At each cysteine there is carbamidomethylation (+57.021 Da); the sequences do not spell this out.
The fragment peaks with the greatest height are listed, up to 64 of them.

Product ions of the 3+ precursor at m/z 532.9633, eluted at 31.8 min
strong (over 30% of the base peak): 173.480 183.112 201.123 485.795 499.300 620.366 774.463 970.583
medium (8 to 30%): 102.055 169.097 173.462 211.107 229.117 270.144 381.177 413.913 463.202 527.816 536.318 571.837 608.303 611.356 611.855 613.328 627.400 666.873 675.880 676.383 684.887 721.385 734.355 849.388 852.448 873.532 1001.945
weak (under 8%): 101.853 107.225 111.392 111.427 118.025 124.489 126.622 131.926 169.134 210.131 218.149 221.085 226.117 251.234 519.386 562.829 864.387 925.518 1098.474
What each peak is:
102.055 → a1
169.097 → internal PA
201.123 → a2
211.107 → b2-H2O
226.117 → internal PQ
229.117 → b2
270.144 → internal PAT
413.913 → y11^3
485.795 → y8^2
499.300 → y4
536.318 → y9^2
562.829 → y10-H2O^2
571.837 → y10^2
611.356 → y11-H2O^2
611.855 → y11-NH3^2
620.366 → y11^2
627.400 → y5
675.880 → y12-H2O^2
676.383 → y12-H2O^2+i
684.887 → y12^2
774.463 → y6
873.532 → y7
970.583 → y8
Sequence: EVEPATPVFKPQVR
Certainty: 99%
Not ruled out: none found
Calculated monoisotopic mass: 1595.8671 Da; Share of listed intensity explained: 66%; Backbone bonds with an ion: 9 of 13; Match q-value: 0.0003; Order not shown by the fragments: E1-V2, P11-R14

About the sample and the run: Source species: Schizosaccharomyces japonicus. The study asks which proteins stably or transiently associate with the nuclear poly(A)-binding protein Pab2 in fission yeast Schizosaccharomyces japonicus, as part of work on Pab2's role in centromeric heterochromatin. Biotinylated proteins from a strain expressing Pab2-TurboID were compared with those from the untagged parental strain. Experimental condition: material: vegetative cells; genotype: Pab2-TurboID fusion; treatment: bait: Pab2-TurboID proximity labeling; extract: streptavidin enrichment of biotinylated proteins. The sample was digested using trypsin. How were the spectra acquired? On Orbitrap Fusion, using HCD.